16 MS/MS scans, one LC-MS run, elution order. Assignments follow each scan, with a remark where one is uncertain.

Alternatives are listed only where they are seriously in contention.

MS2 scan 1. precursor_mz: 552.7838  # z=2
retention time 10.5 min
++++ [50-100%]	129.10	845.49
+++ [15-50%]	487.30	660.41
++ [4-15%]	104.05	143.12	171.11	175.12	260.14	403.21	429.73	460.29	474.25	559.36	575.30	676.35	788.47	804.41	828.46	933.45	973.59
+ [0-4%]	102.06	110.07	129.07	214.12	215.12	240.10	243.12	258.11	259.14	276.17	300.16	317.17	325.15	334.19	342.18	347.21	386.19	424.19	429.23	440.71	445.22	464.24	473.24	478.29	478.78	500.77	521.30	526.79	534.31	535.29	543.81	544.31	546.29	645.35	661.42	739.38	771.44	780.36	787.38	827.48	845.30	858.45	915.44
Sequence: AVEQTTAPMR as its M+1 isotope 99%
Modifications: none | Formula: C45H78N14O16S
Marked peaks: 102.06: immonium E, 104.05: immonium M, 143.12: a2, 171.11: b2, 175.12: y1, 300.16: b3, 386.19: y3-NH3, 403.21: y3, 474.25: y4, 575.30: y5, 676.35: y6, 787.38: y7-NH3, 804.41: y7, 915.44: y8-H2O, 933.45: y8

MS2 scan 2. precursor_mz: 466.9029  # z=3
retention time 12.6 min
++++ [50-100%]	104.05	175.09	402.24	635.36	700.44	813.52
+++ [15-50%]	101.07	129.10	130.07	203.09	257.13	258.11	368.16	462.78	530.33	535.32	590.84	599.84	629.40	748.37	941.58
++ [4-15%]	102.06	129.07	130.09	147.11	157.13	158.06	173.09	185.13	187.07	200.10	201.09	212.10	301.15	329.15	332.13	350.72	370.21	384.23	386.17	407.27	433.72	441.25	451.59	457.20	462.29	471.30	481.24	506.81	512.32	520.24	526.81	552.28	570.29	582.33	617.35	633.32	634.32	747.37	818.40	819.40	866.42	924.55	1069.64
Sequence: no reliable match

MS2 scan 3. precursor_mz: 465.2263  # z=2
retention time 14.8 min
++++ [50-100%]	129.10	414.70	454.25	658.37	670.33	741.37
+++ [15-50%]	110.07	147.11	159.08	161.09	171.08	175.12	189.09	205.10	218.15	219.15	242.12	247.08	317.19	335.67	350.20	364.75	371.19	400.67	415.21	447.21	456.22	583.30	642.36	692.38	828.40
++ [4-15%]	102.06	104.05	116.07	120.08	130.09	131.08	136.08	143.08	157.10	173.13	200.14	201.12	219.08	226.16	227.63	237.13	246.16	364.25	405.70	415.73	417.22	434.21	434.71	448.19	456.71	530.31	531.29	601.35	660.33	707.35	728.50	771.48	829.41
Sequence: TSASEHAAR 99%
Modifications: none | Formula: C36H60N14O15
Marked peaks: 102.06: immonium E, 110.07: immonium H, 131.08: internal SA-CO, 143.08: internal AA, 159.08: internal SA, 161.09: a2, 171.08: b2-H2O, 175.12: y1, 189.09: b2, 227.63: y4++, 242.12: b3-H2O, 246.16: y2, 317.19: y3, 335.67: y6++, 371.19: y7++, 405.70: y8-H2O++, 414.70: y8++, 454.25: y4, 583.30: y5, 670.33: y6, 741.37: y7, 828.40: y8

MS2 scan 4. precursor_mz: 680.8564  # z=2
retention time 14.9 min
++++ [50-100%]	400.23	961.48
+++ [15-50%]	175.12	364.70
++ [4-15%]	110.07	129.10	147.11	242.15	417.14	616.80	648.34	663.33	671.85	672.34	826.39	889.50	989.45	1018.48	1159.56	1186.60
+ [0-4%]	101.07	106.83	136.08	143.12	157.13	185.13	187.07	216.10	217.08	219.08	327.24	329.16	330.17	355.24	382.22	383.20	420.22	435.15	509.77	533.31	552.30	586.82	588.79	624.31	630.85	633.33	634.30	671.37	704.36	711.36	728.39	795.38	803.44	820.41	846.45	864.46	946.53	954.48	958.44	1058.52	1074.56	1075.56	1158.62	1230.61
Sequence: IAGIYN[Deamidated]GRDPQR 90%
Modifications: deamidation on N6 | Formula: C58H93N19O19
Marked peaks: 101.07: immonium Q, 136.08: immonium Y, 157.13: a2, 175.12: y1, 185.13: b2, 242.15: b3, 327.24: a4, 329.16: internal N[Deamidated]GR, 355.24: b4, 364.70: y6++, 382.22: y3-H2O, 383.20: y3-NH3, 400.23: y3, 588.79: y10++, 624.31: y11++, 633.33: b6, 671.85: precursor-H2O++, 672.34: precursor-NH3++, 711.36: y6-NH3, 728.39: y6, 826.39: y7-NH3, 846.45: b8, 961.48: b9, 989.45: y8-NH3, 1159.56: y10-NH3, 1186.60: b11

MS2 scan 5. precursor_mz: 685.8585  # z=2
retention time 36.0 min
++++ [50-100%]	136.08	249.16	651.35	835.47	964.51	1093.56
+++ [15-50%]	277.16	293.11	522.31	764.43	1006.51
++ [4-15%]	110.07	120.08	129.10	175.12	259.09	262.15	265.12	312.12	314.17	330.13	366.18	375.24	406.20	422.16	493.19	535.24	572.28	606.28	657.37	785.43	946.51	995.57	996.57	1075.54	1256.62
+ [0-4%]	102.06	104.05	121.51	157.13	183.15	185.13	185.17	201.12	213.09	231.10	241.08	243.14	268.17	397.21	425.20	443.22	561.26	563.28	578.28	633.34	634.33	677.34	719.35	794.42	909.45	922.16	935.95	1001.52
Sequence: LYEEAIEFISR as its M+1 isotope 99%
Modifications: none | Formula: C63H96N14O20
Marked peaks: 102.06: immonium E, 120.08: immonium F, 136.08: immonium Y, 157.13: internal AI-CO, 175.12: y1, 185.13: internal AI, 201.12: internal IS, 231.10: internal EE-CO, 241.08: internal EE-H2O, 243.14: internal IE, 249.16: a2, 259.09: internal EE, 262.15: y2, 265.12: internal YE-CO, 277.16: b2, 293.11: internal YE, 312.12: internal EEA-H2O, 314.17: internal EAI, 330.13: internal EEA, 375.24: y3, 406.20: b3, 422.16: internal YEE, 443.22: internal EEAI, 493.19: internal YEEA, 522.31: y4, 535.24: b4, 578.28: a5, 606.28: b5, 633.34: y5-H2O, 651.35: y5, 764.43: y6, 835.47: y7, 946.51: y8-H2O, 964.51: y8, 1075.54: y9-H2O, 1093.56: y9, 1256.62: y10

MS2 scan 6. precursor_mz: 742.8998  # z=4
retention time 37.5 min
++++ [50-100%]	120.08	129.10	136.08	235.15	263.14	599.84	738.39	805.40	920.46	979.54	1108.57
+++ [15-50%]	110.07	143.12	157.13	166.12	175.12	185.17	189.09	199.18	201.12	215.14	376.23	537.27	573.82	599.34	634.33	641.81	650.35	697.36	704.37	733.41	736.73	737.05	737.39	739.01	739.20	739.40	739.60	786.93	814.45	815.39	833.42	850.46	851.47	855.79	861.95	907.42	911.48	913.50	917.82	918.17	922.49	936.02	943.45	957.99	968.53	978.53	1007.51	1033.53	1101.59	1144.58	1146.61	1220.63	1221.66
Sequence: DTSVTIRHGEEGIVDLVILSETKEGNR as its M+1 isotope 99%
Modifications: none | Formula: C125H211N37O46
Marked peaks: 110.07: immonium H, 175.12: y1, 189.09: a2, 537.27: b15+++, 573.82: y10++, 641.81: b12++, 704.37: y6, 737.39: y13++, 738.39: precursor-NH3++++, 786.93: y14++, 805.40: b15++, 815.39: y7-H2O, 833.42: y7, 855.79: y23+++, 861.95: b16++, 911.48: b17++, 917.82: y25+++, 920.46: y8, 1033.53: y9, 1146.61: y10

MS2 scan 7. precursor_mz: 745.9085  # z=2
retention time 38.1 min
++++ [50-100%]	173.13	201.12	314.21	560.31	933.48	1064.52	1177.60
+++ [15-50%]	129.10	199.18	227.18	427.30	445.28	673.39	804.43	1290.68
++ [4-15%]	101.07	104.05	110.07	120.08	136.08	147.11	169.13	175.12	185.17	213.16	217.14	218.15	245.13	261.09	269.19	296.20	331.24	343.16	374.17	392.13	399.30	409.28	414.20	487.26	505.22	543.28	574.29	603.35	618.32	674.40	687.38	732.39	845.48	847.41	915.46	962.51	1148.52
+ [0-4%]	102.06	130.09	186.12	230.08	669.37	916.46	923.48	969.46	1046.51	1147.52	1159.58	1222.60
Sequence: TVILMEMIN[Deamidated]NIAK 98%
Modifications: deamidation on N9 | Formula: C65H115N15O20S2
Marked peaks: 102.06: immonium E, 104.05: immonium M, 129.10: y1-H2O, 130.09: y1-NH3, 147.11: y1, 173.13: a2, 185.17: internal VI-CO, 199.18: internal IL-CO, 201.12: b2, 213.16: internal VI, 217.14: internal LM-CO, 218.15: y2, 227.18: internal IL, 230.08: internal N[Deamidated]N, 245.13: internal LM, 261.09: internal ME, 296.20: b3-H2O, 314.21: b3, 331.24: y3, 343.16: internal IN[Deamidated]N, 374.17: internal LME, 392.13: internal MEM, 399.30: a4, 409.28: b4-H2O, 414.20: internal N[Deamidated]NIA, 427.30: b4, 445.28: y4, 487.26: internal ILME, 505.22: internal LMEM, 543.28: y5-NH3, 560.31: y5, 669.37: b6-H2O, 673.39: y6, 687.38: b6, 804.43: y7, 915.46: y8-H2O, 916.46: y8-NH3, 933.48: y8, 1064.52: y9, 1177.60: y10, 1290.68: y11

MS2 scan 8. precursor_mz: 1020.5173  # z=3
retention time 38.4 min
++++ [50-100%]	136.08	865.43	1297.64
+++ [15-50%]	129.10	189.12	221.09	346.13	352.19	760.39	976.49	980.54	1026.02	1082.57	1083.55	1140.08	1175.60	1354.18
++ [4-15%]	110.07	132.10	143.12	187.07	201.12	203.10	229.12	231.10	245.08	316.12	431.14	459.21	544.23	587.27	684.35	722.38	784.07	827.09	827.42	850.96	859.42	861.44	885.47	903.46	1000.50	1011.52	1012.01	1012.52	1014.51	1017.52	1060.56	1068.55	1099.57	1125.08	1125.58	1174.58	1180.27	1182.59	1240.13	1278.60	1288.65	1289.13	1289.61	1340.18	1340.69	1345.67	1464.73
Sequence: TEDIQKGIDVLKEHDTEVLDAEDIYGI as its M+1 isotope 99%
Modifications: none | Formula: C133H212N32O50
Marked peaks: 110.07: immonium H, 132.10: y1, 136.08: immonium Y, 187.07: internal DA, 189.12: y2, 201.12: internal DI-CO, 203.10: a2, 221.09: internal YG, 229.12: internal DI, 231.10: b2, 245.08: internal ED, 316.12: internal DAE, 346.13: b3, 352.19: y3, 431.14: internal DAED, 459.21: b4, 587.27: b5, 861.44: b15++, 885.47: b8, 903.46: b16-NH3++, 976.49: b17++, 1000.50: b9, 1014.51: precursor-NH3+++, 1017.52: b18-NH3++, 1026.02: b18++, 1082.57: b19++, 1099.57: b10, 1140.08: b20++, 1175.60: b21++, 1240.13: b22++, 1289.13: b23-NH3++, 1297.64: b23++, 1345.67: b24-NH3++, 1354.18: b24++

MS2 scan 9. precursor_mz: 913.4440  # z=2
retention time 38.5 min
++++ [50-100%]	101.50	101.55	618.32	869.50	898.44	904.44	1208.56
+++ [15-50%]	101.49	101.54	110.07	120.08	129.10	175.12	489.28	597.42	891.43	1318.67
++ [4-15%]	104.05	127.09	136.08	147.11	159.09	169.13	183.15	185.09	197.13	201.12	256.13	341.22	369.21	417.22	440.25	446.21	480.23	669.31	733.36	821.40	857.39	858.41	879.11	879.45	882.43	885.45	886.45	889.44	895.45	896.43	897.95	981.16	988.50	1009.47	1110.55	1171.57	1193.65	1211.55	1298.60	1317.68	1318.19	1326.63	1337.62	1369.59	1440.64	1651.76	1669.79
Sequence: no confident match

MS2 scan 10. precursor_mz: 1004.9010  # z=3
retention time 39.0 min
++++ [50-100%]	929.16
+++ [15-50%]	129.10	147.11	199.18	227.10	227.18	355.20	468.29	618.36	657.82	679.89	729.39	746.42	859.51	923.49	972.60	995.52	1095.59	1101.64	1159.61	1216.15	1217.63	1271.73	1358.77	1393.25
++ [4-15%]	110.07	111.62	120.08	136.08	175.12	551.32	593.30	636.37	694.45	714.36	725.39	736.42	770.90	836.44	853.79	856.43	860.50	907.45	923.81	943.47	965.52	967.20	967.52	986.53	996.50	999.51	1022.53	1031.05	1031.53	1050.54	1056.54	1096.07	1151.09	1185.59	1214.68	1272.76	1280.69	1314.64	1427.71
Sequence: ILPEKIQEMSLEEISGIELIQGNKTAK as its M+1 isotope 45% or IIPEKIQEMSLEEISGIELIQGNKTAK as its M+1 isotope 45%
The sequence fits with Ile and with Leu.
Marked peaks (first sequence): 129.10: y1-H2O, 147.11: y1, 199.18: a2, 227.10: internal PE, 227.18: b2, 355.20: internal PEK, 468.29: internal LPEK, 551.32: y10++, 618.36: y6, 636.37: y12++, 679.89: y13++, 694.45: b6, 725.39: internal PEKIQE, 729.39: y7-NH3, 736.42: y14++, 746.42: y7, 770.90: b13++, 859.51: y8, 929.16: y25+++, 965.52: y18++, 972.60: y9, 1022.53: y19-NH3++, 1031.05: y19++, 1095.59: y20++, 1101.64: y10, 1151.09: y21-NH3++, 1159.61: y21++, 1216.15: y22++, 1271.73: y12, 1358.77: y13, 1393.25: y25++

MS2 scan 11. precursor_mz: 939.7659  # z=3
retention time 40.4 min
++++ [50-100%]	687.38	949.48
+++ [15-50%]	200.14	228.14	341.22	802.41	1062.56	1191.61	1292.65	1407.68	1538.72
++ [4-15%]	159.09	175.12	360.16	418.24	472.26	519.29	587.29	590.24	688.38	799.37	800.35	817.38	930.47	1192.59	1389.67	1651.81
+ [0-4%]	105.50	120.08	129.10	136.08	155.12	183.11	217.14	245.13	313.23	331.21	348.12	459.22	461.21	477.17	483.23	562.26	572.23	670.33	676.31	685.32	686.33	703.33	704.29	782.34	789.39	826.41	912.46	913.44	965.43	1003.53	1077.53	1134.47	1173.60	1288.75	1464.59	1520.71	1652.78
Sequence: LGMVTP[Oxidation]GLFAWYGSGEDDDINNGSER as its M+1 isotope 35% or LGM[Oxidation]VTPGLFAWYGSGEDDDINNGSER as its M+1 isotope 35% or something else 30%
The peaks do not settle the modification site.
Marked peaks (first sequence): 120.08: immonium F, 136.08: immonium Y, 159.09: immonium W, 175.12: y1, 562.26: y5, 676.31: y6, 704.29: y13++, 789.39: y7, 1003.53: b10, 1134.47: y10, 1464.59: y14

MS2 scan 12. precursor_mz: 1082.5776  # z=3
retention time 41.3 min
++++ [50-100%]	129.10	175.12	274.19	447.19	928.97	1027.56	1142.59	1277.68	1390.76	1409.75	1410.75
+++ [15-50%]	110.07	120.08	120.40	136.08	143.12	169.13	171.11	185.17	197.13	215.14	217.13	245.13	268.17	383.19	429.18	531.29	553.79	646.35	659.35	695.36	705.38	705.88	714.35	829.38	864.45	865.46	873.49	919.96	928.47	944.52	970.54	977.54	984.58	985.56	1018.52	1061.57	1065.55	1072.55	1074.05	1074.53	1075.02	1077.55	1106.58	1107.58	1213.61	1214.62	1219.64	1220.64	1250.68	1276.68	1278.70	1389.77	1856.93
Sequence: TLDKYSGVIELGIPFSDPVADGPTIQAADVR as its M+1 isotope 99%
Modifications: none | Formula: C145H230N36O48
Marked peaks: 120.08: immonium F, 136.08: immonium Y, 143.12: internal LG-CO, 171.11: internal LG, 175.12: y1, 197.13: b2-H2O, 215.14: b2, 217.13: internal PF-CO, 245.13: internal PF, 268.17: internal GIP, 274.19: y2, 383.19: b7++, 447.19: internal PFSD, 531.29: y5, 553.79: b10++, 659.35: y6, 705.38: y14++, 705.88: y14++ isotope, 864.45: b8, 865.46: b8 isotope, 873.49: y8, 919.96: y18-NH3++, 928.47: y18++, 928.97: y18++ isotope, 970.54: y9, 977.54: b9, 1027.56: y10, 1106.58: b10, 1107.58: b10 isotope, 1142.59: y11, 1276.68: b12, 1277.68: b12 isotope, 1389.77: b13, 1409.75: y14, 1410.75: y14 isotope

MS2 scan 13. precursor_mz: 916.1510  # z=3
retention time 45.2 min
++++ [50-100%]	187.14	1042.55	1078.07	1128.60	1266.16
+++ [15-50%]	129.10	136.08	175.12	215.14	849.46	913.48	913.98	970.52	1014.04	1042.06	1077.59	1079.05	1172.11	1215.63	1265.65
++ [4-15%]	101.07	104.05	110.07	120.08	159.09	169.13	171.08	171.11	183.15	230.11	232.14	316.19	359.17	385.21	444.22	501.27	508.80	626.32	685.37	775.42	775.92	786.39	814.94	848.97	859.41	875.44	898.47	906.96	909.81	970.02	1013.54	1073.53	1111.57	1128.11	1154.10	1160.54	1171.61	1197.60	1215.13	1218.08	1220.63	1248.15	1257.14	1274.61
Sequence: TITSSTAGSIEFTGLFDRVVVTATDR as its M+2 isotope 90%
Modifications: none | Formula: C119H194N32O42
Marked peaks: 120.08: immonium F, 175.12: y1, 187.14: a2, 215.14: b2, 230.11: internal TAG, 316.19: b3, 385.21: b4-H2O, 444.22: y4-H2O, 508.80: y9++, 775.42: y14++, 775.92: y14++ isotope, 848.97: y15++, 849.46: y15++ isotope, 909.81: precursor-NH3+++, 913.48: y16++, 913.98: y16++ isotope, 970.02: y17++, 970.52: y17++ isotope, 1013.54: y18++, 1014.04: y18++ isotope, 1042.06: y19++, 1077.59: y20++, 1128.11: y21++, 1171.61: y22++, 1172.11: y22++ isotope, 1215.13: y23++, 1215.63: y23++ isotope, 1257.14: y24-NH3++, 1265.65: y24++, 1266.16: y24++ isotope

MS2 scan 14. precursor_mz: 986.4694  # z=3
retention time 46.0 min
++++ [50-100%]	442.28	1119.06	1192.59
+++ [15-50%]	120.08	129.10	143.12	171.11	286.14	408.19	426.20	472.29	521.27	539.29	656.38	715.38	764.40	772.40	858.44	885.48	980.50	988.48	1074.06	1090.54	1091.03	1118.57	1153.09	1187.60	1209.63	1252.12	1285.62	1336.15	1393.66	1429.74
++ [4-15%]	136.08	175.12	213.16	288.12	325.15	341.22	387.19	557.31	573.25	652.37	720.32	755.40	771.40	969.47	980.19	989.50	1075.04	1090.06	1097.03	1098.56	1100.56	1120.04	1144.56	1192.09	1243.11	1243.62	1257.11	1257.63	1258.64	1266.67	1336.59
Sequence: VADTGEFGPYDRELFASLESDVDPLGR as its M+2 isotope 90%
Modifications: none | Formula: C130H195N33O46
Marked peaks: 120.08: immonium F, 136.08: immonium Y, 143.12: a2, 171.11: b2, 175.12: y1, 286.14: b3, 288.12: internal ADT, 387.19: b4, 426.20: b5-H2O, 442.28: y4, 557.31: y5, 573.25: b6, 656.38: y6, 720.32: b7, 771.40: y7, 772.40: y7 isotope, 858.44: y8, 969.47: y9-H2O, 1100.56: y10, 1118.57: y20++, 1187.60: y11, 1192.09: y21++, 1192.59: y21++ isotope, 1258.64: y12

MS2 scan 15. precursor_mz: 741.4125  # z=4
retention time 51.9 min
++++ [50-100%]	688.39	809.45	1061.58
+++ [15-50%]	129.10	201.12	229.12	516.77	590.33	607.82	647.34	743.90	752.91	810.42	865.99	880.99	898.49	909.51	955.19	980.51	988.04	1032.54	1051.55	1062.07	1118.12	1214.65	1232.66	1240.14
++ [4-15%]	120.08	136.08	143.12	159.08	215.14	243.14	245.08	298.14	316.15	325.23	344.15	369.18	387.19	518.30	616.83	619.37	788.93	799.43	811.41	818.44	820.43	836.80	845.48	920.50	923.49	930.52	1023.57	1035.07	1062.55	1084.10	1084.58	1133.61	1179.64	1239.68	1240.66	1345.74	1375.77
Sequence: VGIGQLEVVDLSILEPVKAGLYEEITR with a sodium ion in place of a proton (+21.982 Da) (unlocalised) 90%
Marked peaks: 129.10: a2, 136.08: immonium Y, 201.12: internal LS, 215.14: internal IT, 229.12: internal DL, 243.14: internal LE, 298.14: internal DLS-H2O, 316.15: internal DLS, 325.23: internal PVK, 518.30: y4, 590.33: y10++, 647.34: y5, 688.39: y12++, 743.90: y13-H2O++, 752.91: y13++, 809.45: y14++, 818.44: b8, 836.80: y22+++, 865.99: y15++, 898.49: y24+++, 909.51: y16++, 923.49: y7, 955.19: y26+++, 980.51: y8, 1023.57: y18++, 1032.54: b10, 1051.55: y9, 1179.64: y10, 1214.65: b12-H2O, 1232.66: b12, 1345.74: b13, 1375.77: y12

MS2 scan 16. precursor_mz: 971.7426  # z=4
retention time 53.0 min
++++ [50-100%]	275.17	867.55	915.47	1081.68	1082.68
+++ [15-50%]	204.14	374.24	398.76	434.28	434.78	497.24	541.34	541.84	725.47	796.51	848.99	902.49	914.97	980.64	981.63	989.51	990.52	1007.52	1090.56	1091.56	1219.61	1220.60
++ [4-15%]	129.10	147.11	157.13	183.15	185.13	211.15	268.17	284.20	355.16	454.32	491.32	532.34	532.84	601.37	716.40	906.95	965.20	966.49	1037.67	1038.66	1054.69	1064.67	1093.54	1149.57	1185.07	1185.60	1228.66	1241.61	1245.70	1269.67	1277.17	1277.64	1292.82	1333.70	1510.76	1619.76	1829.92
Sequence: AIEESGYIPGAEIALAIDAAASEFYRDGKYHLAGEGK as its M+1 isotope 60% or something else 40%
Marked peaks: 129.10: y1-H2O, 147.11: y1, 157.13: a2, 185.13: b2, 204.14: y2, 1007.52: y29+++, 1149.57: y21++, 1185.07: y22++, 1241.61: y23++, 1333.70: y25++, 1510.76: y29++

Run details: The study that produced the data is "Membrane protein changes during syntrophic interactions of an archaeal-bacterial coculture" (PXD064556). Species listed for the study: Nitratidesulfovibrio vulgaris str. Hildenborough and Methanococcus maripaludis S2. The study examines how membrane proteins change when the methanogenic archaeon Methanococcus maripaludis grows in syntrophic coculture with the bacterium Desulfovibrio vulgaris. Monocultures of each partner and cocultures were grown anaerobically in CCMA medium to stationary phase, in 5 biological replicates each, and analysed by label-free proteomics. Sample conditions: material: whole cells; medium: CCMA medium, anaerobic, 37 °C; time: stationary phase. The proteins underwent trypsin digestion. Instrument = Orbitrap Exploris 480; fragmentation = HCD.